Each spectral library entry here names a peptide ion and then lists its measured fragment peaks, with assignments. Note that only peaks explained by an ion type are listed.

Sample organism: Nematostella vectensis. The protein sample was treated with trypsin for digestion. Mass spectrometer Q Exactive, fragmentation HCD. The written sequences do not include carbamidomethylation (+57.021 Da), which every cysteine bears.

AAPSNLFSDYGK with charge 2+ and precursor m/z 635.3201
<pre>
• 115.087[0.221] <a2>
• 120.081[0.693] <immonium F>
• 129.103[1.000] <y1-H2O>
• 130.087[0.217] <y1-NH3>
• 136.076[0.303] <immonium Y>
• 147.113[0.313] <y1>
• 187.109[0.127] <y2-NH3>
• 281.125[0.113] <int. PSN-H2O>
• 299.137[0.214] <int. PSN>
• 367.198[0.213] <y3>
• 564.274[0.610] <y10²⁺>
• 569.261[0.227] <y5>
• 716.327[0.333] <y6>
• 829.417[0.152] <y7>
• 943.458[0.205] <y8>
• 1030.490[0.306] <y9>
• 1127.530[0.109] <y10>
</pre>
Conf.: 90%

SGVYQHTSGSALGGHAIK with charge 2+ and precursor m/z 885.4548
<pre>
• 129.103[0.568] <y1-H2O>
• 136.076[0.568] <immonium Y>
• 147.113[0.145] <y1>
• 244.131[0.609] <b3>
• 292.130[0.272] <int. YQ>
• 331.236[0.227] <y3>
• 407.194[0.187] <b4>
• 525.310[0.277] <y5>
• 582.341[0.542] <y6>
• 618.332[0.493] <y13²⁺>
• 672.318[0.574] <b6>
• 673.857[0.228] <y14-NH3²⁺>
• 682.352[0.225] <y14²⁺>
• 720.342[0.195] <b15²⁺>
• 720.839[0.214] <b15²⁺ M+1>
• 755.859[0.632] <b16²⁺>
• 773.364[0.302] <b7>
• 812.403[0.263] <b17²⁺>
• 812.901[0.303] <b17²⁺ M+1>
• 876.454[0.862] <prec-H2O²⁺>
• 910.507[0.167] <y10>
• 997.547[0.822] <y11>
• 1098.595[0.982] <y12>
• 1235.654[1.000] <y13>
</pre>
Conf.: 99%

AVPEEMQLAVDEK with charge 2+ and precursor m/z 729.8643
<pre>
• 101.072[0.122] <immonium Q>
• 104.053[0.111] <immonium M>
• 129.103[0.690] <y1-H2O>
• 130.087[0.105] <y1-NH3>
• 143.118[0.404] <a2>
• 147.113[0.233] <y1>
• 171.114[0.126] <b2>
• 258.146[0.179] <y2-H2O>
• 356.148[0.269] <int. PEE>
• 391.185[0.164] <y3>
• 561.289[0.166] <y5>
• 636.294[0.106] <y11-NH3²⁺>
• 644.810[1.000] <y11²⁺>
• 674.369[0.152] <y6>
• 933.472[0.182] <y8>
• 1062.515[0.366] <y9>
• 1191.567[0.174] <y10>
• 1288.611[0.248] <y11>
</pre>
Conf.: 99%

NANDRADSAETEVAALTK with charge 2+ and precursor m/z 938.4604
<pre>
• 129.103[0.323] <y1-H2O>
• 130.087[0.191] <y1-NH3>
• 147.113[0.270] <y1>
• 185.128[0.072] <int. AL>
• 186.088[0.053] <b2>
• 215.141[0.060] <int. LT>
• 230.151[0.086] <y2-H2O>
• 231.098[0.084] <int. ET>
• 242.152[0.047] <int. VAA>
• 248.161[1.000] <y2>
• 286.177[0.078] <int. ALT>
• 330.165[0.045] <int. TEV>
• 361.245[0.603] <y3>
• 371.195[0.049] <int. EVAA>
• 432.284[0.476] <y4>
• 503.321[0.518] <y5>
• 564.239[0.094] <b11-H2O²⁺>
• 573.247[0.184] <b11²⁺>
• 602.389[0.191] <y6>
• 628.765[0.274] <b12-H2O²⁺>
• 637.771[0.504] <b12²⁺>
• 687.301[0.480] <b13²⁺>
• 714.312[0.068] <b14-NH3²⁺>
• 722.818[0.515] <b14²⁺>
• 731.384[0.363] <y14²⁺>
• 749.825[0.055] <b15-NH3²⁺>
• 757.324[0.393] <b7>
• 758.349[0.327] <b15²⁺>
• 832.482[0.077] <y8>
• 865.407[0.063] <b17²⁺>
• 915.395[0.053] <b9>
• 929.451[0.559] <prec-H2O²⁺>
• 929.949[0.783] <prec-NH3²⁺>
• 1044.435[0.208] <b10>
• 1119.593[0.204] <y11>
• 1274.536[0.420] <b12>
• 1373.602[0.236] <b13>
• 1444.638[0.364] <b14>
• 1487.680[0.067] <a15>
• 1515.670[0.462] <b15>
• 1628.760[0.491] <b16>
• 1729.787[0.076] <b17>
</pre>
Conf.: 99%

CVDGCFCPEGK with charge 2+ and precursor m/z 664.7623
<pre>
• 102.056[0.028] <immonium E>
• 120.081[0.089] <immonium F>
• 129.103[0.193] <y1-H2O>
• 130.087[0.047] <y1-NH3>
• 133.044[0.297] <a1>
• 147.113[0.087] <y1>
• 186.124[0.057] <y2-H2O>
• 204.135[0.176] <y2>
• 227.103[0.040] <int. PE>
• 232.112[1.000] <a2>
• 260.108[0.173] <b2>
• 333.088[0.041] <int. DGC>
• 375.134[0.078] <b3>
• 412.223[0.039] <y4-H2O>
• 430.231[0.393] <y4>
• 590.262[0.090] <y5>
• 737.330[0.087] <y6>
• 897.368[0.041] <y7>
• 954.386[0.134] <y8>
• 1069.411[0.399] <y9>
</pre>
Conf.: 99%